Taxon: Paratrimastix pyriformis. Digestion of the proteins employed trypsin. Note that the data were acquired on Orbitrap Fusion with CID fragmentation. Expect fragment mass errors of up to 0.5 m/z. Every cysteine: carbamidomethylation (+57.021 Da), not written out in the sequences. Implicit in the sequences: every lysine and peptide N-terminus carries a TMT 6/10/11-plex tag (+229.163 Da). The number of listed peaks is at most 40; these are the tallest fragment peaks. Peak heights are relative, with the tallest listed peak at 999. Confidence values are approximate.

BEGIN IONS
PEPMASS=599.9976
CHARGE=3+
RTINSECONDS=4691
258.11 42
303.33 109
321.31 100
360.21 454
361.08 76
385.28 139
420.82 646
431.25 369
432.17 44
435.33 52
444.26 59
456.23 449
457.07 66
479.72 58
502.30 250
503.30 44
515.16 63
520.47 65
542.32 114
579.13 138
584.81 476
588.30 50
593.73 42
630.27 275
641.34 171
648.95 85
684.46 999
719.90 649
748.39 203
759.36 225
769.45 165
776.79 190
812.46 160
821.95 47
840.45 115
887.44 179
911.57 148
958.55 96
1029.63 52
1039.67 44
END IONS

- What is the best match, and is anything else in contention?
  QALVQAAQEQAAGGAR 0.99

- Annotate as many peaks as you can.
  684.46 [b11 2+], 719.90 [b12 2+], 420.82 [b6 2+], 584.81 [b9 2+], 360.21 [y4], 456.23 [b7 2+], 431.25 [y5], 630.27 [y7], 502.30 [y6], 759.36 [y8], 748.39 [b13 2+], 776.79 [b14 2+], 887.44 [y9], 641.34 [b4], 769.45 [b5], 812.46 [b15 2+], 911.57 [b7], 385.28 [b5 2+], 579.13 [y12 2+], 840.45 [b6], 542.32 [b3], 303.33 [y3], 321.31 [b4 2+], 958.55 [y10], 648.95 [b10 2+], 361.08 [y4 M+1], 520.47 [b8 2+], 515.16 [y11 2+], 444.26 [y9 2+], 479.72 [y10 2+], 435.33 [y9-H2O 2+], 1029.63 [y11], 432.17 [y5 M+1], 1039.67 [b8], 503.30 [y6 M+1]

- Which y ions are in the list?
  y3, y4, y5, y6, y7, y8, y9, y10, y11 and y12.